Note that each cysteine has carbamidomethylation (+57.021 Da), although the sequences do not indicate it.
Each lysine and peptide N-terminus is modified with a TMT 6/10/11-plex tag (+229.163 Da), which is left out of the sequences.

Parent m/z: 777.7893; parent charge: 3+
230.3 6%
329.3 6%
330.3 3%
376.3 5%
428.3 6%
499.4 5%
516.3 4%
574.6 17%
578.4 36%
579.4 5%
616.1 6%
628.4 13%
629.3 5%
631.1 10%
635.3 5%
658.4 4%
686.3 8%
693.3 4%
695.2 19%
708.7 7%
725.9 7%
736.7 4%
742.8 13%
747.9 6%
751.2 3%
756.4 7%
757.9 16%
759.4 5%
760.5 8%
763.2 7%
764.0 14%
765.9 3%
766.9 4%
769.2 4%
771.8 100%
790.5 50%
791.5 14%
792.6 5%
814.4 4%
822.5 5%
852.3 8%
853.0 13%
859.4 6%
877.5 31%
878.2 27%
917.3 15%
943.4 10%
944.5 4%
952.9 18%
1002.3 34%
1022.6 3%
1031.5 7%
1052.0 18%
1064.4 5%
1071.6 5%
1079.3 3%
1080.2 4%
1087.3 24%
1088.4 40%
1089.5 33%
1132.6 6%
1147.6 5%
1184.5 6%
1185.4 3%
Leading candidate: VVAEWEQIKPDTTK 0.99
PTMs: only the fixed ones
Precursor error: +0.3 ppm
Share of listed intensity explained: 45%
Backbone bonds with an ion: 12 of 13
Protein: Transmembrane protein 130 (Tmem130, Q6NXM3)
Measured neutral mass: 2330.346 Da
Residues whose order the peaks leave open: none
Assigned peaks: b1 329.3; y1 376.3; b2 428.3; b3 499.4; y6^2 574.6; y3 578.4; y3+i 579.4; b4 628.4; b4+i 629.3; y7^2 631.1; y4 693.3; y8^2 695.2; y9^2 759.4; y5 790.5; y5+i 791.5; b5 814.4; y10^2 853.0; b11^2 877.5; y11^2 917.3; b6 943.4; b6+i 944.5; y12^2 952.9; y13^2 1002.3; b7 1071.6; y6 1147.6; b8 1184.5; b8+i 1185.4

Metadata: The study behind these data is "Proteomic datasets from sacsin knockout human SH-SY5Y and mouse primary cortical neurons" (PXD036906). This one is from Mus musculus. The proteins were cleaved with trypsin. Fragmentation type: CID. Fragment masses are of low resolution, good to about 0.5 m/z.